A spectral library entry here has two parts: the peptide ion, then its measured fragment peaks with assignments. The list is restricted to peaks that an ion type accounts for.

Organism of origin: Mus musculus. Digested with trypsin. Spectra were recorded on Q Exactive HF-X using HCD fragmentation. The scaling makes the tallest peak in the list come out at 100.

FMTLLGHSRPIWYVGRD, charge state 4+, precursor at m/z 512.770
159.09 [7](immonium W)  187.14 [63](int(TL-CO))  205.10 [8](int(MT-CO))  215.08 [16](int(MT-H2O))
215.14 [23](int(TL))  233.10 [8](int(MT))  251.12 [38](a2)  347.17 [11](y3)
446.23 [15](y4)  462.57 [9](y11+++)  519.27 [15](y13+++)  556.97 [8](y14+++)
590.65 [12](y15+++)  609.30 [15](y5)  624.83 [26](y10++)  693.36 [21](y11++)
721.87 [100](y12++)  769.40 [7](y13-H2O++)  778.41 [99](y13++)  795.38 [9](y6)
834.95 [22](y14++)  885.48 [11](y15++)  1005.51 [13](y8)
Assignment confidence: very strong, 99%

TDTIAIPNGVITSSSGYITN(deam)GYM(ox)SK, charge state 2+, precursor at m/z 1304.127
215.14 [6](int(TI))  286.18 [12](int(TIA))  300.12 [11](b3-H2O)  318.13 [10](b3)
368.19 [12](int(PNGV))  401.20 [13](int(DTIA))  413.20 [9](b4-H2O)  431.21 [12](b4)
474.26 [9](a5)  481.27 [11](int(PNGVI))  484.24 [47](b5-H2O)  502.25 [50](b5)
587.34 [7](a6)  597.32 [12](b6-H2O)  601.26 [11](y5)  615.33 [13](b6)
716.29 [13](y6)  817.33 [13](y7)  930.42 [7](y8)  964.96 [8](y19-CH4SO++)
988.46 [8](y19-NH3++)  996.96 [14](y19++)  1237.54 [7](y11)  1324.56 [7](y12)
1411.59 [9](y13)  1512.64 [13](y14)  1625.70 [17](y15)  1781.81 [9](y17)
1895.88 [6](y18)  1974.89 [12](y19-H2O)  1975.92 [7](y19-NH3)  1992.93 [100](y19)
Assignment confidence: very strong, 99%